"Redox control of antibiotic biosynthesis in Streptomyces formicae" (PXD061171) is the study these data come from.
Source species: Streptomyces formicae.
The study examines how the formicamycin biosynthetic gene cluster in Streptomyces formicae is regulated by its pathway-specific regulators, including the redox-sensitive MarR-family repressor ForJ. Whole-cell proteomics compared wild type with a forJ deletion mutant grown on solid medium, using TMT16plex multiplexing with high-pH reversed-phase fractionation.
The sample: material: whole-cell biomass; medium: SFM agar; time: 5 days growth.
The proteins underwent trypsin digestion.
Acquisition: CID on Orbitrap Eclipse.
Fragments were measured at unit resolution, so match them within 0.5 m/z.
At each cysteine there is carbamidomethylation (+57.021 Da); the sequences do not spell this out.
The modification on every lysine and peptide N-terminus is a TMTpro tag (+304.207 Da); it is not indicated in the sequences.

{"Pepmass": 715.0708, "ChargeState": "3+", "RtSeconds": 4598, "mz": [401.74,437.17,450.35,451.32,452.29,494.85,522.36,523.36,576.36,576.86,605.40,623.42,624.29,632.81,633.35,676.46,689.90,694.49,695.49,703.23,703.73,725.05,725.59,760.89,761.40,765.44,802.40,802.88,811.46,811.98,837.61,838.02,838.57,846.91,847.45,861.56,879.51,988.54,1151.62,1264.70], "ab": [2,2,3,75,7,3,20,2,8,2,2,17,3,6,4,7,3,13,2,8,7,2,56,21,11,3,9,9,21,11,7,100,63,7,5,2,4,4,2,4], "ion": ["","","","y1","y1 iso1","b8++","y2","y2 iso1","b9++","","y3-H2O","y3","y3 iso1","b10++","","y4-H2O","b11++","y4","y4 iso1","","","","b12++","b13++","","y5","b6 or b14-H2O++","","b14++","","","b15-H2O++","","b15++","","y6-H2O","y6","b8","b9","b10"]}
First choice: AAINGAADYLNAATAK
Posterior probability: 99%
PTMs: only the fixed ones
Formula: C82[13C]14H157N21[15N]4O29
Mass error: -1.1 ppm
Matched intensity: 75%
Protein: triacylglycerol lipase (KY5_1594c, A0A291Q4U8)
Neutral mass: 2142.191 Da
Stretches of unproven order: A1-D8